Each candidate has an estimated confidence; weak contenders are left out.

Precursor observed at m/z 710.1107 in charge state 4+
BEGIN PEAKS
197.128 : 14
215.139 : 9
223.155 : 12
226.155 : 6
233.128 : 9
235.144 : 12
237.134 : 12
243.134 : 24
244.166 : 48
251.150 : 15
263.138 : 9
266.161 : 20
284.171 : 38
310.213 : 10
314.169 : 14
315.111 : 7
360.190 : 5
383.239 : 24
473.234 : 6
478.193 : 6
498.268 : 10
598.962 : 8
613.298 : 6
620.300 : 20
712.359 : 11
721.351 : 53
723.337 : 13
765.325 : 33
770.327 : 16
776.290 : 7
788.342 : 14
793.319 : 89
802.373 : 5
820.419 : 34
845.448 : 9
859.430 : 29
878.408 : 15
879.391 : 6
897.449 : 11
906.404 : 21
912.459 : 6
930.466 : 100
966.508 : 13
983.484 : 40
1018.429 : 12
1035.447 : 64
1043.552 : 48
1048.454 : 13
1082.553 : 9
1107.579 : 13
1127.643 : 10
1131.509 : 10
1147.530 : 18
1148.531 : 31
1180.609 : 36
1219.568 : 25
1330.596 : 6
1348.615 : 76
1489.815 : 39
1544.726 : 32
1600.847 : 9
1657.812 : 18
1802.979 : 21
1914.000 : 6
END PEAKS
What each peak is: 284.171 y2 +HK; 383.239 y3 +V; 498.268 y4 +D; 613.298 y5 +D; 712.359 y6 +V; 859.430 y7 +F; 930.466 y8 +A; 1043.552 y9 +I; 1180.609 y10 +H; 1489.815 y13 +PVL; 845.448 y15²⁺ +AE; 1802.979 y16 +L; 966.508 y17²⁺ +E; 315.111 b3 +C(+57.02)PG; 793.319 b7; 906.404 b8 +I; 1035.447 b9 +E; 1148.531 b10 +L; 1219.568 b11 +A; 1348.615 b12 +E; 723.337 b13²⁺ +P; 1544.726 b14 +V; 1657.812 b15 +L; 598.962 b16³⁺ +H; 266.161 y2-H2O; 912.459 y8-H2O; 1600.847 y14-H2O; 1914.000 y17-H2O; 1330.596 b12-H2O; 765.325 a7; 878.408 a8; 197.128 internal-PV; 215.139 internal-IE-CO; 223.155 internal-HI-CO; 237.134 internal-VH; 243.134 internal-IE; 251.150 internal-HI; 310.213 internal-PVL; 314.169 internal-ELA
Assignment: C(+57.02)PGHFGHIELAEPVLHIAFVDDVHK
Certainty: high, 99%
Mods: carbamidomethylation on C1 | Formula: C130H193N35O35S | Theoretical neutral mass: 2836.4119 Da | Precursor error: +0.6 ppm | Share of listed intensity explained: 71% | Backbone bonds with an ion: 18 of 24 | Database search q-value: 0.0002 | Observed mass: 2836.414 Da

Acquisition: Sampled organism(s): Nitrososphaera viennensis EN76. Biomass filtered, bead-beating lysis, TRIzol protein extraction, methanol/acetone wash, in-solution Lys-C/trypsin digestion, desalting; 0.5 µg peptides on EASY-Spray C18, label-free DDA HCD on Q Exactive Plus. Sample conditions: strain: EN76; material: cells; treatment: copper limitation (TETA chelator); time: 13 days; extract: TRIzol protein extract. Proteins were proteolysed with trypsin. Instrument for these spectra: Q Exactive Plus. Fragment peaks have been charge-reduced to 1+ wherever their charge could be determined.